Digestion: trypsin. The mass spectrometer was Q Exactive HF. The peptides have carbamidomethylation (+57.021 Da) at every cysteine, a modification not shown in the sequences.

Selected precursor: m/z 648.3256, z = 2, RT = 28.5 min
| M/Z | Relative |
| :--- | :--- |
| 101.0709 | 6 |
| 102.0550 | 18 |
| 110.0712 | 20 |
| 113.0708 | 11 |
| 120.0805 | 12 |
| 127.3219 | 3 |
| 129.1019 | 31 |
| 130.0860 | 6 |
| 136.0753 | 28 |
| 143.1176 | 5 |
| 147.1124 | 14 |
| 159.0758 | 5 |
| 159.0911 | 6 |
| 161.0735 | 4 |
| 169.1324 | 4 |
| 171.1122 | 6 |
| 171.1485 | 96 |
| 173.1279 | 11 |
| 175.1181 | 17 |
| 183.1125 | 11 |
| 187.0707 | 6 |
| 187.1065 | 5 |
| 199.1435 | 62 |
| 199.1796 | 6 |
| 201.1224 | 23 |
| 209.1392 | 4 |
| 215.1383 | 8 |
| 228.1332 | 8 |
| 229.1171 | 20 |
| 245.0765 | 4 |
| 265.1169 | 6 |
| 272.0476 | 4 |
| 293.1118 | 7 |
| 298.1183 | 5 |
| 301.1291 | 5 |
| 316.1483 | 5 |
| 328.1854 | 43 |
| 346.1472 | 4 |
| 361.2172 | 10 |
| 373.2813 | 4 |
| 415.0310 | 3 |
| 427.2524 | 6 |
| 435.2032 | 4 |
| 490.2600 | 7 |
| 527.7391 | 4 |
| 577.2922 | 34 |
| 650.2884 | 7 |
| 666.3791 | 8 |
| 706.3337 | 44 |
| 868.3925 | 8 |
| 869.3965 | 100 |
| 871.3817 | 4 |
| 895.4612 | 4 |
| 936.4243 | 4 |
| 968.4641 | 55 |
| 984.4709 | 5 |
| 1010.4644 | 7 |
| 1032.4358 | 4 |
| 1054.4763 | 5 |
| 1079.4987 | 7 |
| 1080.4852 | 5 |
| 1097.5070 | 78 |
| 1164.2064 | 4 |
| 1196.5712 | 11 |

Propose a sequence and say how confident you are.
VVEVYESESVR (99%)

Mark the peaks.
869.3965,y7
171.1485,a2
1097.5070,y9
199.1435,b2
968.4641,y8
706.3337,y6
328.1854,b3
577.2922,y5
136.0753,imm(Y)
201.1224,VE-CO internal
229.1171,VE internal
102.0550,imm(E)
175.1181,y1
1196.5712,y10
361.2172,y3
490.2600,y4
1079.4987,y9-H2O
293.1118,YE internal
265.1169,YE-CO internal
427.2524,b4
316.1483,ESV internal
187.1065,SV internal
1080.4852,y9-NH3
435.2032,y7^2

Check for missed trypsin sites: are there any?
None present.